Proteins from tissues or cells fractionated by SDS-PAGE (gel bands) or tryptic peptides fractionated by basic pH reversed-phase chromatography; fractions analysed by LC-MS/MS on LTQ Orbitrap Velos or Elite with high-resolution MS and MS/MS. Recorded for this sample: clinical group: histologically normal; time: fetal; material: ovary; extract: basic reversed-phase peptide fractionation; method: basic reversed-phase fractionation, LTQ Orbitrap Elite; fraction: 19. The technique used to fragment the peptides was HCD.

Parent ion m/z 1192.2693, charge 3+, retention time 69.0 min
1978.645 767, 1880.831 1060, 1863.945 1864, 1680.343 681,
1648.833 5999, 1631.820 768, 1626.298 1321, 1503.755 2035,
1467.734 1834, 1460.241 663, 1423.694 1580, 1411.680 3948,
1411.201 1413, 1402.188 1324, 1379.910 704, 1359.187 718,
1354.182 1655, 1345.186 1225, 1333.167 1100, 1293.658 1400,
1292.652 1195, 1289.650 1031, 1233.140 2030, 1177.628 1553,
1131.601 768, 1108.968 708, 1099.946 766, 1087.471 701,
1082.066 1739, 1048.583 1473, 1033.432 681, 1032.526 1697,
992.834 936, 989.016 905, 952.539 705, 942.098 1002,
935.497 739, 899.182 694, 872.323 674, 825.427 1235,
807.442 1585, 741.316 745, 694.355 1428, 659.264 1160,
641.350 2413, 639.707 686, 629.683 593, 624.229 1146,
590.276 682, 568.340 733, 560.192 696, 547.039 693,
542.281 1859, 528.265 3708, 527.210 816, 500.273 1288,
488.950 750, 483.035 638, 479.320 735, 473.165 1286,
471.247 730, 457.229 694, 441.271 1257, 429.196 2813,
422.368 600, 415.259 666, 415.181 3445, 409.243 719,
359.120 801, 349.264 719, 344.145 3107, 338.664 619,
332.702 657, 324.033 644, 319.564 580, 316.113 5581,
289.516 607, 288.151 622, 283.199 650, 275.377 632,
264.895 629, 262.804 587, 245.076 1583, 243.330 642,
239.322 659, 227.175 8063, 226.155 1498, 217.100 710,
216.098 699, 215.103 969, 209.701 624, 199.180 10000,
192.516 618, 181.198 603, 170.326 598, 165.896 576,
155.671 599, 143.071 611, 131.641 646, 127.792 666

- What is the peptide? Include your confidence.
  {"LIVDEAINEDNSVVSLSQPKMDELQLFRGDTV": "confident, 99%"}

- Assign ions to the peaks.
  y6 694.355
y7 807.442
y8 935.497
y9 1048.583
y10 1177.628
y11 1292.652
y12 1423.694
y14 1648.833
y16 1863.945
y17^2 989.016
y18^2 1032.526
y19^2 1082.066
y20^2 1131.601
y23^2 1289.650
y24^2 1354.182
y25^2 1411.201
y26^2 1467.734
b2 227.175
b4 441.271
b6 641.350
y14-NH3 1631.820
y24-H2O^2 1345.186
y25-H2O^2 1402.188
a2 199.180
int. DEA 316.113
int. VDE 344.145
int. NED 359.120
int. VDEA 415.181
int. IVDE 457.229
int. NEDN 473.165
y11 13C 1293.658

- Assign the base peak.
  The ion a2 gives the peak at m/z 199.180; it corresponds to the first 2 residues (LI), charge 1+, minus CO.